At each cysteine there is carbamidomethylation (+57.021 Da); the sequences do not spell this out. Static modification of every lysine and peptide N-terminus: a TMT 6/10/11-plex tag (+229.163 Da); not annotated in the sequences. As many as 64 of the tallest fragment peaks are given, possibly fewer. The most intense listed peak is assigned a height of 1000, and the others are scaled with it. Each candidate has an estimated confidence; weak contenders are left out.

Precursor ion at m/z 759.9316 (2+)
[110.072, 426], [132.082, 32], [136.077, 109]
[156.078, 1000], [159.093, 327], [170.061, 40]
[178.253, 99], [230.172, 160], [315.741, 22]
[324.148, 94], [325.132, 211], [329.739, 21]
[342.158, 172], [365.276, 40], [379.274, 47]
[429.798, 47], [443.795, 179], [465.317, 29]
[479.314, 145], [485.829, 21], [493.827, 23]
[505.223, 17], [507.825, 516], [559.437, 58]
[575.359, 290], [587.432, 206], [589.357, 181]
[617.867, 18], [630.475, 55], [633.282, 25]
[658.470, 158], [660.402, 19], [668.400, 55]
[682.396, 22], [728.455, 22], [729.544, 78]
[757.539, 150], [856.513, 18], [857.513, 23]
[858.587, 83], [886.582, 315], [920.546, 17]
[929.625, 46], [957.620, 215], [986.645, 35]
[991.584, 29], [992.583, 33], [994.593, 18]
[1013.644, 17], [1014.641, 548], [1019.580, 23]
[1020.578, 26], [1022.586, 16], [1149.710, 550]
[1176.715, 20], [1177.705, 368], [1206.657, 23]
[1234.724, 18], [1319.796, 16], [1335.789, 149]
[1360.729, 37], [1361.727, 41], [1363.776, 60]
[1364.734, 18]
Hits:
#1 KAVEAGYWH 0.99
Chemical formula: C66[13C]8H109N15[15N]2O17 | Theoretical neutral mass: 1517.8396 Da | Share of listed intensity explained: 82% | Backbone bonds with an ion: 8 of 8 | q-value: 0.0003 | Protein: Pyruvate:ferredoxin oxidoreductase (Dhaf_0054, B8FY18) | Protein's organism: Desulfitobacterium hafniense | Neutral mass: 1517.849 Da | Residues whose order the peaks leave open: none
Ions assigned:
ion	m/z
immonium H	110.07
immonium Y	136.08
y1	156.08
immonium W	159.09
whole tag	230.17
y2-H2O	324.15
y2	342.16
b4++	443.80
b5++	479.31
y3	505.22
b6++	507.83
a1	559.44
b1	587.43
b7++	589.36
a2	630.48
y5	633.28
b2	658.47
b8++	682.40
a3	729.54
b3	757.54
a4	858.59
b4	886.58
a5	929.63
b5	957.62
a6	986.65
b6	1014.64
a7	1149.71
b7	1177.71
a8	1335.79
b8	1363.78

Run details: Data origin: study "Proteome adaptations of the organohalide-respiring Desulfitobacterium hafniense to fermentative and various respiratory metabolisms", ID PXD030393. The analysed material came from Desulfitobacterium hafniense DCB-2. Sample details: strain: DCB-2; material: cells; extract: OFF-Gel peptide fraction; fraction: 10. The digesting enzyme was trypsin. Recorded with HCD fragmentation (instrument: Orbitrap Fusion Lumos).